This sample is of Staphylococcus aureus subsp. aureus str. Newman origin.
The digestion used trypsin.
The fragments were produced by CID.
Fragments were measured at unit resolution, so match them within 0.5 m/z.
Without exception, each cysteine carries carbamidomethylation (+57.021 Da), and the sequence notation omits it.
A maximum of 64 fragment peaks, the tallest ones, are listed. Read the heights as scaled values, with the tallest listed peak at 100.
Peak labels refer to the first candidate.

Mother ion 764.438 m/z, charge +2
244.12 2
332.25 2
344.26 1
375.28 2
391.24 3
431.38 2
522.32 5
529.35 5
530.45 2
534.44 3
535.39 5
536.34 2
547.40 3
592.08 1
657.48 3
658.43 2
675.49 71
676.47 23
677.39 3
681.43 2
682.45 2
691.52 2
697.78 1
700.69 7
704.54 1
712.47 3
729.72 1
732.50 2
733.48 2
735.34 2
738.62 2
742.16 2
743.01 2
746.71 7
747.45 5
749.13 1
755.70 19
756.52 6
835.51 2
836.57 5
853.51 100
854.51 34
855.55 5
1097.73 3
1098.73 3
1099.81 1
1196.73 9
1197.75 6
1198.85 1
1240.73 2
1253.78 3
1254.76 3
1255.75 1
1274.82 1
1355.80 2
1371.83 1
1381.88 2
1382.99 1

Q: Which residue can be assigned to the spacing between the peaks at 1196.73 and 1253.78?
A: For a gap of 57.05, the match is glycine (G), with residue mass 57.02.

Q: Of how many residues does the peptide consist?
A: Its length is 14 residues.

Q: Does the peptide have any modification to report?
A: No modifications to list.

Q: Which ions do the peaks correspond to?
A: {"y3": 332.25, "y4": 431.38, "y6-H2O": 657.48, "y6": 675.49, "y6 isotope": 676.47, "b6": 681.43, "precursor-H2O++": 755.70, "b8-H2O": 835.51, "b8-NH3": 836.57, "b8": 853.51, "b8 isotope": 854.51, "b10": 1097.73, "b11": 1196.73, "b11 isotope": 1197.75, "b12": 1253.78, "b12 isotope": 1254.76, "b13": 1381.88, "b13 isotope": 1382.99}

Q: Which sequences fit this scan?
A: RPSVQIGDPFVGKK (0.99)

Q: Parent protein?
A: Phosphoribosylformylglycinamidine synthase subunit PurL (purL, A6QFS7), residues 241 to 254.

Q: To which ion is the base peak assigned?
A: The peak at m/z 853.51 belongs to b8, i.e. the first 8 residues (RPSVQIGD), charge 1+.